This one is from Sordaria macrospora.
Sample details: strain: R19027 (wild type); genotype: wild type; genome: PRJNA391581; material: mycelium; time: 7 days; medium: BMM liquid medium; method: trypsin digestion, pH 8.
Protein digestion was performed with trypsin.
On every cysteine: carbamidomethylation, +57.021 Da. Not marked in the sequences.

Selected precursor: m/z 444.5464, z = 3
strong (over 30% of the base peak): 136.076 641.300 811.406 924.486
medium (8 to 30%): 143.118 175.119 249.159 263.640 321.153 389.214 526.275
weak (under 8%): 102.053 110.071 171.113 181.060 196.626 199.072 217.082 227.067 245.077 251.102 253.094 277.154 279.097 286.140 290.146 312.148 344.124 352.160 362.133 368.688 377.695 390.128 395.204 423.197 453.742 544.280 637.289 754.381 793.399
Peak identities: 110.071: Imm-H; 136.076: Imm-Y; 143.118: int. LG-CO; 171.113: int. LG; 175.119: y1; 217.082: a2; 227.067: b2-H2O; 245.077: b2; 249.159: int. YL-CO; 251.102: int. DY-CO; 253.094: int. DH; 263.640: y4++; 277.154: int. YL; 279.097: int. DY; 286.140: int. GLD; 290.146: y2; 312.148: y5-H2O++; 321.153: y5++; 352.160: int. DHV; 368.688: y6-H2O++; 377.695: y6++; 389.214: y3; 390.128: b3-H2O; 423.197: int. GLDH; 453.742: y8-H2O++; 526.275: y4; 544.280: y9++; 641.300: y5; 754.381: y6; 793.399: y7-H2O; 811.406: y7; 924.486: y8
Candidate sequences: {"EDYLGLDHVDR": "99%"}
Modifications: none | Chemical formula: C57H86N16O21 | Precursor error: +1.5 ppm | Explained intensity: 93% | Protein match: ubiquitinyl hydrolase 1 (SMACR_02643, A0A8S9A397) | Residues: 1137-1147 | Order taken from the database: E1-D2